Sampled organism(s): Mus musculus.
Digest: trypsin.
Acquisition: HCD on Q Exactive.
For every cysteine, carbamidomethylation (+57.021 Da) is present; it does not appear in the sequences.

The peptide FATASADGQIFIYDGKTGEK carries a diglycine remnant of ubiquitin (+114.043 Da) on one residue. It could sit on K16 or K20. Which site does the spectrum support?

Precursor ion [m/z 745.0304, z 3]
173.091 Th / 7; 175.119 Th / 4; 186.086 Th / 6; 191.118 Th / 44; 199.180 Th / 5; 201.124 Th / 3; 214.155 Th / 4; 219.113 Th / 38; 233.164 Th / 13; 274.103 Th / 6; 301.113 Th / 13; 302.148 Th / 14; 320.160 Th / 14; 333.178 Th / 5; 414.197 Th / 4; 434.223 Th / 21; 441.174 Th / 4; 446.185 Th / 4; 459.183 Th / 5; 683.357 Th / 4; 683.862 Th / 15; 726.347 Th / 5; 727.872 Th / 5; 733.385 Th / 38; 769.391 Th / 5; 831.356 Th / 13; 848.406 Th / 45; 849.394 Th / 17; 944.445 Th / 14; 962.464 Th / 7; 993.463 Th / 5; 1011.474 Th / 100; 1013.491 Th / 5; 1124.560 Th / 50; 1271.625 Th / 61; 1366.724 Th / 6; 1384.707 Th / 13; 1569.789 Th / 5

site: K16 | peptide: FATASADGQIFIYDGK(gg)TGEK. ion(s): y3 at 333.178 and y4 at 434.223 | fits: K16 | does not fit: K20.

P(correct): 99%
Explained peaks:
- 1011.474: y8
- 1271.625: y10
- 1124.560: y9
- 848.406: y7
- 191.118: a2
- 733.385: y6
- 219.113: b2
- 434.223: y4
- 320.160: b3
- 302.148: b3-H2O
- 944.445: b10-H2O
- 831.356: b9-H2O
- 301.113: int. DGQ
- 1384.707: y11
- 173.091: int. AT
- 962.464: b10
- 274.103: int. SAD
- 186.086: int. GQ
- 333.178: y3
- 993.463: y8-H2O
- 1569.789: y13
- 414.197: int. DGQI